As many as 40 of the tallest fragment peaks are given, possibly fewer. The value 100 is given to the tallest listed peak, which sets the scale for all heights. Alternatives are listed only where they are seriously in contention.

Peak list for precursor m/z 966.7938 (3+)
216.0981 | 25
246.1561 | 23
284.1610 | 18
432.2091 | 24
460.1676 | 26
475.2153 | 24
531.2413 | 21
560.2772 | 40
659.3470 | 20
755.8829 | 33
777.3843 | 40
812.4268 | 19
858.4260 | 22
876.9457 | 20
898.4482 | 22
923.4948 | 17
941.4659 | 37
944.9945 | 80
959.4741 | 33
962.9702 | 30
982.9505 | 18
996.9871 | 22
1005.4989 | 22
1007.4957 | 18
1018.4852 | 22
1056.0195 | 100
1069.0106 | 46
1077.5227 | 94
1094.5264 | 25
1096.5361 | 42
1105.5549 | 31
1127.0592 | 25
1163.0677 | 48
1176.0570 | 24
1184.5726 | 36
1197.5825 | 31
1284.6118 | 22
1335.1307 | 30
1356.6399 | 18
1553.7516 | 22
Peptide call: SVTNEDVTQEELGGAK[Carbamyl]THTTMSGVAHR [less likely, 25%]
Annotated peaks: 858.4260 is y8, 959.4741 is y9, 1096.5361 is y10, 1197.5825 is y11, 1553.7516 is y15, 777.3843 is y15++, 898.4482 is y17++, 962.9702 is y18++, 1077.5227 is y20++, 1127.0592 is y21++, 1184.5726 is y22++, 1356.6399 is y25++, 531.2413 is b5, 941.4659 is y9-H2O, 1018.4852 is y19-NH3++, 1069.0106 is y20-NH3++, 1176.0570 is y22-NH3++, 216.0981 is internal TN, 460.1676 is internal TNED

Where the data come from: Derived from Homo sapiens. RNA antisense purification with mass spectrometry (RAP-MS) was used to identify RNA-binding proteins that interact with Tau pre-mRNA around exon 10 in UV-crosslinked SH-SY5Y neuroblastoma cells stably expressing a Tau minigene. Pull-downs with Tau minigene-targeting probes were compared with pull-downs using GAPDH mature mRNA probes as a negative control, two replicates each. Experimental condition: strain: SH-SY5Y; material: cells; genotype: stably expressing Tau minigene; treatment: Tau minigene pre-mRNA probe pull-down; extract: RNA antisense purification after UV crosslinking. Digestion was done with trypsin. Instrument used: Q Exactive HF. Fragmentation used: HCD.